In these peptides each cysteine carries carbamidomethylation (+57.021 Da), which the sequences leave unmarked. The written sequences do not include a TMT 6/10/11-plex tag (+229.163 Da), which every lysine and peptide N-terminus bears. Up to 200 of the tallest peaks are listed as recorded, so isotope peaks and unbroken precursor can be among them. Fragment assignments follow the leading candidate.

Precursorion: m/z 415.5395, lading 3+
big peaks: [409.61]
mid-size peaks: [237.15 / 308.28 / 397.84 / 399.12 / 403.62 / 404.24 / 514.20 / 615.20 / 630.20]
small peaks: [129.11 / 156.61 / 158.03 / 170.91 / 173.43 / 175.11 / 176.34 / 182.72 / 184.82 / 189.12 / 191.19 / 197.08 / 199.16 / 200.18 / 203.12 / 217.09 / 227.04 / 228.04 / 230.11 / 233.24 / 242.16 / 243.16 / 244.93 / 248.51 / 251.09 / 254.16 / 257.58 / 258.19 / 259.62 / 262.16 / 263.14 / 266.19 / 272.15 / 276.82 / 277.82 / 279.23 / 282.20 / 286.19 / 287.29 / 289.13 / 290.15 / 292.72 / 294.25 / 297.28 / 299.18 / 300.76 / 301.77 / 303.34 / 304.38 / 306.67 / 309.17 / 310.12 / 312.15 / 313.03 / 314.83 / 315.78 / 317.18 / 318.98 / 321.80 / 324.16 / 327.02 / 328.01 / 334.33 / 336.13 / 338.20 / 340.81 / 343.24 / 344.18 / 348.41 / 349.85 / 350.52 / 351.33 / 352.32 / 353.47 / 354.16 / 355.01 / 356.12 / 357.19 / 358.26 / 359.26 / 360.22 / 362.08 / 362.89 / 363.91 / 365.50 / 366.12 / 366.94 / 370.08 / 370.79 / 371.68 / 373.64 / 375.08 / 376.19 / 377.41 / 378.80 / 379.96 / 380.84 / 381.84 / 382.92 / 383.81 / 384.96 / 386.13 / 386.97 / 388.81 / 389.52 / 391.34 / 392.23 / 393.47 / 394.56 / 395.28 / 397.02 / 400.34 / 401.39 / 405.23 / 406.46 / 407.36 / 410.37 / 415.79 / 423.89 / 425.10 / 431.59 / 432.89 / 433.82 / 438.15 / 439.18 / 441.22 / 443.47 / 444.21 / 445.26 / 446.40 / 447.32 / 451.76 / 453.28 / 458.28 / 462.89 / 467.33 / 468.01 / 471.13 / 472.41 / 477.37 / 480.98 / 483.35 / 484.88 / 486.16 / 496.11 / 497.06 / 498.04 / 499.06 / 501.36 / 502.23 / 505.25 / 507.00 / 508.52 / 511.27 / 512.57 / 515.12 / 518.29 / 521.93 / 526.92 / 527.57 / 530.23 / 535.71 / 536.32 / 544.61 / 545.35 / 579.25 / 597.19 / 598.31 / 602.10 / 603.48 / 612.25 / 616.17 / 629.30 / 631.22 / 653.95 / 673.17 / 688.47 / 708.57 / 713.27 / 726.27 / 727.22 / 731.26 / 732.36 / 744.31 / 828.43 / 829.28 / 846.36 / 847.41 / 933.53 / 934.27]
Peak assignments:
m/z 175.11: y1
m/z 312.15: y2
m/z 399.12: y3
m/z 514.20: y4
m/z 257.58: y4²⁺
m/z 615.20: y5
m/z 308.28: y5²⁺
m/z 404.24: b2
m/z 630.20: b4
m/z 315.78: b4²⁺
m/z 366.12: b5²⁺
m/z 846.36: b6
m/z 535.71: b8²⁺
m/z 597.19: y5-H2O
m/z 386.13: b2-H2O
m/z 357.19: b5-H2O²⁺
m/z 409.61: prec-H2O³⁺
m/z 386.97: b2-H2O isotope
m/z 405.23: b2 isotope
m/z 515.12: y4 isotope
m/z 598.31: y5-H2O isotope
m/z 616.17: y5 isotope
m/z 631.22: b4 isotope
m/z 847.41: b6 isotope
Interpretation: SSPETDSHR - almost certain
Modified residues: only the fixed ones
Monoisotopic mass: 1243.5996 Da
Error: -2.3 ppm
Bonds covered: 6 of 8
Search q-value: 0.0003
Taxon: Rattus norvegicus
Cleavage: one end was not made by the enzyme
Order not fixed by the main ion series: S1-S2, P3-E4

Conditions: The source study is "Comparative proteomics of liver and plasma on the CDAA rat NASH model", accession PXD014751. Species sampled: Rattus norvegicus. Conditions of this sample: strain: Han Wistar (RjHan:WI); time: 12 weeks on diet; diet: CDAA and CSAA animals mixed in one TMT plex. Protease used: trypsin. Acquisition details: instrument Orbitrap Fusion Lumos, fragmentation CID. MS2 resolution: low (0.5 m/z tolerance).